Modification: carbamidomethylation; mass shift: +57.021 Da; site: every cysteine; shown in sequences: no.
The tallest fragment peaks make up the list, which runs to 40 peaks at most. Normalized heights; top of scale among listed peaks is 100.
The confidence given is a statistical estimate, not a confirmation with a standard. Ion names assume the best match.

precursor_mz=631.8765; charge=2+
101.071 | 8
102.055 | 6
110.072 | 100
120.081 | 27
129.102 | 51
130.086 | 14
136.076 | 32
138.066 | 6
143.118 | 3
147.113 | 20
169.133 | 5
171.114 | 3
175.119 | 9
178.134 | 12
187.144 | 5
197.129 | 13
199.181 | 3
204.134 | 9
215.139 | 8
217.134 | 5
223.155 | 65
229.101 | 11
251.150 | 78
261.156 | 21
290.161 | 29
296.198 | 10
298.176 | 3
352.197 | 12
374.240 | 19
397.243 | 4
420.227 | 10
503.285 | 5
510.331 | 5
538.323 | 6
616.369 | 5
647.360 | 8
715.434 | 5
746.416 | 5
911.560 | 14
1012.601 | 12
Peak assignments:
y1 +K 147.113
y2 +G 204.134
y3 +G 261.156
y4 +L 374.240
y5 +E 503.285
y6 +L 616.369
y7 +V 715.434
y9 +PV 911.560
y10 +T 1012.601
b2 +HL 251.150
b3 +T 352.197
y1-H2O 129.102
y1-NH3 130.086
a2 223.155
internal-LG-CO 143.118
internal-PV-CO 169.133
internal-LG 171.114
internal-LT-CO 187.144
internal-PV 197.129
internal-LT 215.139
internal-PVV 296.198
internal-TPV 298.176
internal-TPVV 397.243
internal-PVVLE 538.323
Imm-E 102.055
Imm-H 110.072
Hits:
  HLTPVVLELGGK [high]
Mods: none | Precursor mass error: -0.8 ppm | Share of listed intensity explained: 75% | Cleavages seen: 9 of 11 | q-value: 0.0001 | Measured neutral mass: 1261.738 Da | Order not shown by the fragments: H1-L2, P4-V5

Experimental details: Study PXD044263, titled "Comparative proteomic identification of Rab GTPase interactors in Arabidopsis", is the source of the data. Taxonomy: Arabidopsis thaliana. Sample conditions: strain: Col-0; material: roots; treatment: naphthyl acetic acid; dose: 5 µM; time: 3 days after treatment (17 days growth); medium: 0.3x Murashige and Skoog, 1% sucrose, liquid; extract: anti-GFP co-immunoprecipitation of crosslinked microsomes. Cleaved with trypsin. Instrument: Q Exactive.